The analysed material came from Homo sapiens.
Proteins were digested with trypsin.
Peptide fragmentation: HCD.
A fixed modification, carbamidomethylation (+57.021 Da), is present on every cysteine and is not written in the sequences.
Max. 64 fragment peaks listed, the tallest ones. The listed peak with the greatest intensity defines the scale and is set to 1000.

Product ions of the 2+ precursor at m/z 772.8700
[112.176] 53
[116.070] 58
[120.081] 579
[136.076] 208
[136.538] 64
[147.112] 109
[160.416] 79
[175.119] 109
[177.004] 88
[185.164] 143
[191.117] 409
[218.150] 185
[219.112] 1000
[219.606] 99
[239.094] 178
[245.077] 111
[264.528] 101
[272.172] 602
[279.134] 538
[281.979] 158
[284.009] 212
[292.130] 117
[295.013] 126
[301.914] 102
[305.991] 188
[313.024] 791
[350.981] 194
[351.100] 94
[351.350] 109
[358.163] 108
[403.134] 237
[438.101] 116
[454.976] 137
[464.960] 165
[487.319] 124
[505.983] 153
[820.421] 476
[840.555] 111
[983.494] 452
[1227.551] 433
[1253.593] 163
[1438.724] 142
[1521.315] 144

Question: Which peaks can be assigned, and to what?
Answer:
- 147.112: y1 +K
- 218.150: y2 +A
- 487.319: y5 +VAV
- 820.421: y8 +SDM
- 983.494: y9 +Y
- 1227.551: y11 +DE
- 219.112: b2 +FA
- 191.117: a2
- 245.077: DE internal
- 120.081: Imm-F
- 136.076: Imm-Y

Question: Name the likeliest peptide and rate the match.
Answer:
  FAVDEYSDMVAVAK	confident, 99%

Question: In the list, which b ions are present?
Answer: b2.

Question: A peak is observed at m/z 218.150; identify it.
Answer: m/z 218.150 is identified as y2, representing the last 2 residues (AK), charge 1+.